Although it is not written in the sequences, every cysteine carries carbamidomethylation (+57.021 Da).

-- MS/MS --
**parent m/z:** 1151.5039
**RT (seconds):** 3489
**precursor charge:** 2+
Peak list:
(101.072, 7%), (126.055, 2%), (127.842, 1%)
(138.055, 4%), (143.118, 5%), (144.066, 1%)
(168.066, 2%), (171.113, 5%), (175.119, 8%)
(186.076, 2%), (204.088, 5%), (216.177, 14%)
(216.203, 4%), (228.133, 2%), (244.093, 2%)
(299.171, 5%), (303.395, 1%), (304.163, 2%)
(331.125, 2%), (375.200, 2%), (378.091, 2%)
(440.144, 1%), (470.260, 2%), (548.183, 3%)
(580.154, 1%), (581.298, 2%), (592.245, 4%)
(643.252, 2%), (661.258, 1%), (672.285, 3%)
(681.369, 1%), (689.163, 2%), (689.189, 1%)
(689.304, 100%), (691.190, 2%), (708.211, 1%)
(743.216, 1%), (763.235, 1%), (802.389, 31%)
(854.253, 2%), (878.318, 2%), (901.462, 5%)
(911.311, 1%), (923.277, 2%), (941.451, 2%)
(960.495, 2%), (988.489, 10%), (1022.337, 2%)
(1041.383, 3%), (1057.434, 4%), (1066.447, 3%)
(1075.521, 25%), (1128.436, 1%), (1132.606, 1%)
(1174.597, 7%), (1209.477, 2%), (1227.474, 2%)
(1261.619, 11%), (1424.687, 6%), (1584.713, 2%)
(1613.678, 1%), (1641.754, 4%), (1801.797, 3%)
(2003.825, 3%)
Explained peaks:
imm(Q): 101.07
a(2): 143.12
b(2): 171.11
y(1): 175.12
internal-VQ: 228.13
internal-QN[Deamidated]: 244.09
b(3): 299.17
y(2): 304.16
internal-QN[Deamidated]S: 331.13
y(3): 375.20
internal-CGC: 378.09
y(5): 592.25
b(6)-H2O: 643.25
b(6): 661.26
y(6)-NH3: 672.29
y(6): 689.30
y(7): 802.39
b(8): 878.32
y(8): 901.46
y(9): 988.49
b(9): 1041.38
y(19)-H2O++: 1057.43
y(19)++: 1066.45
y(10): 1075.52
y(11): 1174.60
b(11)-H2O: 1209.48
b(11): 1227.47
y(12): 1261.62
y(13): 1424.69
y(14): 1584.71
b(15): 1613.68
y(15): 1641.75
y(16): 1801.80
y(18): 2003.83
Proposed peptide: AVQN[Deamidated]SCGCYSVSSVLPGCAER (firm, 98%)
Bonds covered: 17 of 20
Neutral mass: 2300.993 Da
Order not shown by the fragments: A1-V2, N4-S5, G17-C18

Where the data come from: Organisms in this study: Homo sapiens and Mus musculus. Protease for the digest: trypsin. The peptide ions were fragmented by HCD.